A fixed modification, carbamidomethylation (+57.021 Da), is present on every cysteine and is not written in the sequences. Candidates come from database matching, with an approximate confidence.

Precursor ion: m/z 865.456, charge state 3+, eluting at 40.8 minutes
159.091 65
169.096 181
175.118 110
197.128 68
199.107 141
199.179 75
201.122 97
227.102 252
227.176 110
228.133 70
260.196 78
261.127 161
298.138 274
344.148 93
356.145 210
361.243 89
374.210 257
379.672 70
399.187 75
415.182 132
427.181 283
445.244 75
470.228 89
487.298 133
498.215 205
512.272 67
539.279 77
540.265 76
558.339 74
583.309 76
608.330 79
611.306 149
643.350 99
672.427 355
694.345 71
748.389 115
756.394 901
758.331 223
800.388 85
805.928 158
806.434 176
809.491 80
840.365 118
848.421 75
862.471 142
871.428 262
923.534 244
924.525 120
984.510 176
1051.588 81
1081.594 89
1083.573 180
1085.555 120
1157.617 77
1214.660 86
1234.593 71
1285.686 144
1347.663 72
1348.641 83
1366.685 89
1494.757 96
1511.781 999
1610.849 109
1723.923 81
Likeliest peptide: APEEALM[Oxidation]ILVPEAYQNHPTLTIK (confident)
Elemental formula: C117H188N28O36S
Matched intensity: 77%
Bond coverage: 17 of 22
Measured neutral mass: 2593.346 Da
Order taken from the database: A1-P2, P11-E12, P18-L20, I22-K23
Annotated peaks:
260.20,y2
361.24,y3
672.43,y6
809.49,y7
923.53,y8
1051.59,y9
1214.66,y10
1285.69,y11
643.35,y11 2+
1511.78,y13
756.39,y13 2+
1610.85,y14
805.93,y14 2+
1723.92,y15
862.47,y15 2+
169.10,b2
298.14,b3
427.18,b4
498.22,b5
611.31,b6
758.33,b7
871.43,b8
984.51,b9
1083.57,b10
1494.76,y13-NH3
399.19,a4
583.31,a6
197.13,internal VP
199.11,internal PT
199.18,internal IL-CO
227.10,internal PE
227.18,internal IL
261.13,internal LM[Oxidation]
356.15,internal PEE
374.21,internal LM[Oxidation]I
445.24,internal ALM[Oxidation]I
487.30,internal LM[Oxidation]IL
540.27,internal PEEAL
806.43,y14 2+ iso1

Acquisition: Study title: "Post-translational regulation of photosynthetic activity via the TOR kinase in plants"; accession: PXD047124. The specimen is from Nicotiana benthamiana. Sample details: material: leaf; treatment: biotin labelling; time: 30 min; extract: streptavidin enrichment of biotinylated proteins. Protein digestion was performed with trypsin. Recorded with HCD fragmentation (instrument: Q Exactive).